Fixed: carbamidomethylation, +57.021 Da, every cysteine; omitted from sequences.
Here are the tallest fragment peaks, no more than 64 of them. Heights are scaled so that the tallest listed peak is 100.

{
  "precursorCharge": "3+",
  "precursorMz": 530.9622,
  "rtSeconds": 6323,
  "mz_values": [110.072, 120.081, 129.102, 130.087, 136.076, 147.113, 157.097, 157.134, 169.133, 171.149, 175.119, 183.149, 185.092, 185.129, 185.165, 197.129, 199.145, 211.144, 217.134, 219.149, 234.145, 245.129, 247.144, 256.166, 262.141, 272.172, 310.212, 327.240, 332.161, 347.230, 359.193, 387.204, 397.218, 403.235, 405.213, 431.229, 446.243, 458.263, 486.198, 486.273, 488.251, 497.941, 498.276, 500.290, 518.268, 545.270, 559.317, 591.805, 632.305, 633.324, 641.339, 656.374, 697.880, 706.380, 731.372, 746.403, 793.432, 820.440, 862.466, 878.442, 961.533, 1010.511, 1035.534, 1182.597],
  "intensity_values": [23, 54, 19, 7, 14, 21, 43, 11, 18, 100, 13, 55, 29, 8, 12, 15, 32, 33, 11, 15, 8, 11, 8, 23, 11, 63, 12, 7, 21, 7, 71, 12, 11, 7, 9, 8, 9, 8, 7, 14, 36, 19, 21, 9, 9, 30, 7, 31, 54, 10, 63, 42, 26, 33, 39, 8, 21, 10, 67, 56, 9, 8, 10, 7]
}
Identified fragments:
175.12 y(1) +R
272.17 y(2) +P
656.37 y(6)
793.43 y(7) +H
397.22 y(7)^2+
1035.53 y(9) +NQ
518.27 y(9)^2+
1182.60 y(10) +F
591.81 y(10)^2+
641.34 y(11)^2+ +V
697.88 y(12)^2+ +I
746.40 y(13)^2+ +P
497.94 y(13)^3+
197.13 b(2) +VP
310.21 b(3) +I
488.25 b(9)-NH3^2+
169.13 a(2)
110.07 H immonium
120.08 F immonium
498.28 y(13)^3+ 13C
Ranked matches:
* VPIVFNQHGVVEPR (very high)
Explained intensity: 34%; Bonds covered: 9 of 13; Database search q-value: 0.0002; Source protein: Vacuolar protein sorting 13 homolog D (VPS13D, A0A8V0ZAE9); Residues: 3526-3539
Probably mixed in: VVGVFTVPDK, charge 2, m/z 530.80; its peaks: y(1) 147.11, b(2) 199.15, b(3) 256.17, y(2) 262.14, y(3) 359.19, y(4) 458.26, y(6) 706.38, y(8) 862.47, y(9) 961.53

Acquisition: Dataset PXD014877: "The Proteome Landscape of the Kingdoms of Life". Conditions of this sample: organism: Gallus gallus; fraction: high-pH fraction 7. Digestion enzyme: trypsin. Measured on Q Exactive (HCD).